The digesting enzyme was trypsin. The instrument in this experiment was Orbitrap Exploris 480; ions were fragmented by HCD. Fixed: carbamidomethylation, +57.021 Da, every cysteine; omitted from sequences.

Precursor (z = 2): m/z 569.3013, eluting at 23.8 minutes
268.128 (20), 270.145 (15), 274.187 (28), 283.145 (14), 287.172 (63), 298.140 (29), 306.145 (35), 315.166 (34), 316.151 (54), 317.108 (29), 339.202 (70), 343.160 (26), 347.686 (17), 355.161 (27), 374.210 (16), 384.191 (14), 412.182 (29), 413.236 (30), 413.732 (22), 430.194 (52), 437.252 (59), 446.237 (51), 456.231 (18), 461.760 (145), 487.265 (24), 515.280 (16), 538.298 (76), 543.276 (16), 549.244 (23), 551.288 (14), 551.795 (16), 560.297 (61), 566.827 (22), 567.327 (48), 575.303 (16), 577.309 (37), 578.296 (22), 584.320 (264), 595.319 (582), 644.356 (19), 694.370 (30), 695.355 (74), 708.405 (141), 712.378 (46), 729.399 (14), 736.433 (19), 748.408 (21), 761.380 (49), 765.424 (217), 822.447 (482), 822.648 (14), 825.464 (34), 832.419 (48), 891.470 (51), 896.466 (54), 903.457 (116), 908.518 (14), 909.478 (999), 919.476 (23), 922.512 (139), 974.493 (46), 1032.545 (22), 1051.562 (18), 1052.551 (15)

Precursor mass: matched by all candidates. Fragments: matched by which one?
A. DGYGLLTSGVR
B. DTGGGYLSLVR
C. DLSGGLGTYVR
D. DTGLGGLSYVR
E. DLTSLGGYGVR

Answer: C, DLSGGLGTYVR.

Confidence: 99%
Peak assignments:
274.187,y2
298.140,b3-H2O
315.166,LSGG internal
316.151,b3
355.161,b4-H2O
374.210,y7-H2O++
412.182,b5-H2O
430.194,b5
437.252,y3
446.237,y9-H2O++
515.280,a6
538.298,y4
543.276,b6
560.297,parent-H2O++
577.309,y5-H2O
578.296,y5-NH3
595.319,y5
708.405,y6
765.424,y7
822.447,y8
891.470,y9-H2O
909.478,y9
Likely also present: YAAAWDEIAK, 2+, precursor 569.28. Ions: b3 306.145, y5 575.303, y6 761.380, y7 832.419, y8 903.457, y9 974.493